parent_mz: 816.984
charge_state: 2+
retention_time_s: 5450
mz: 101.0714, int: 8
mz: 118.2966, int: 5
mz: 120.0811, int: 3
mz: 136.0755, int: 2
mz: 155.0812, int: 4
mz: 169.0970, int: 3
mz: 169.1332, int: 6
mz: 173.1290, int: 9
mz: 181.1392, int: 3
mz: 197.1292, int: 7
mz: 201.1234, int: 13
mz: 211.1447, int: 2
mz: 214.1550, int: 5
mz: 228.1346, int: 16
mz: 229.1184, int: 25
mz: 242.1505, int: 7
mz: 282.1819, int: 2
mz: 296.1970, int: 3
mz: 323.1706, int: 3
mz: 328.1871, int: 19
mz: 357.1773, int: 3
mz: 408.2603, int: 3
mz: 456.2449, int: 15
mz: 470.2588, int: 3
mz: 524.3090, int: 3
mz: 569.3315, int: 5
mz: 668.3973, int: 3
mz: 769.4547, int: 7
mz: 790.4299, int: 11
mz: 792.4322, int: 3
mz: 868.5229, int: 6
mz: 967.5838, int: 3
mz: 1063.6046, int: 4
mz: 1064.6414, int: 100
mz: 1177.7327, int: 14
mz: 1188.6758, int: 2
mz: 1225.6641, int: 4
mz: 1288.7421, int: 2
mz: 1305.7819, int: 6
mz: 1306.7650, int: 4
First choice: DLVQLPVVTSSTIVR[Label:13C(6)]
Certainty: confident
Modified residues: a heavy SILAC label on R15; Bonds covered: 9 of 14; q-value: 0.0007; Source protein: Protein transport protein Sec24A (SEC24A, O95486); Location: 416-430; Species: Homo sapiens; Observed mass: 1631.953 Da; Stretches of unproven order: D1-L2, S10-V14
Fragment annotation:
- imm. Q, 101.0714
- internal PV-28, 169.1332
- y1, 181.1392
- internal PV, 197.1292
- a2, 201.1234
- internal LP, 211.1447
- internal QL-28, 214.1550
- internal VQ, 228.1346
- b2, 229.1184
- internal QL, 242.1505
- internal PVV, 296.1970
- b3, 328.1871
- b4, 456.2449
- y10-17^2+, 524.3090
- b5, 569.3315
- y6, 668.3973
- y7, 769.4547
- y8, 868.5229
- y9, 967.5838
- y10, 1064.6414
- y11, 1177.7327
- y12-17, 1288.7421
- y12, 1305.7819

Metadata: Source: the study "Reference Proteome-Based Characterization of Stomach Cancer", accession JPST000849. The sample analysed here came from Homo sapiens. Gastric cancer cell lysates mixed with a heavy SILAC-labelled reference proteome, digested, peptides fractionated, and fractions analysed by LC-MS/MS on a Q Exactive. Conditions of this sample: strain: SNU-1; material: cells; health: stomach cancer; fraction: fraction 7. The peptides come from proteins digested with trypsin. The instrument was Q Exactive, and the fragmentation method was HCD.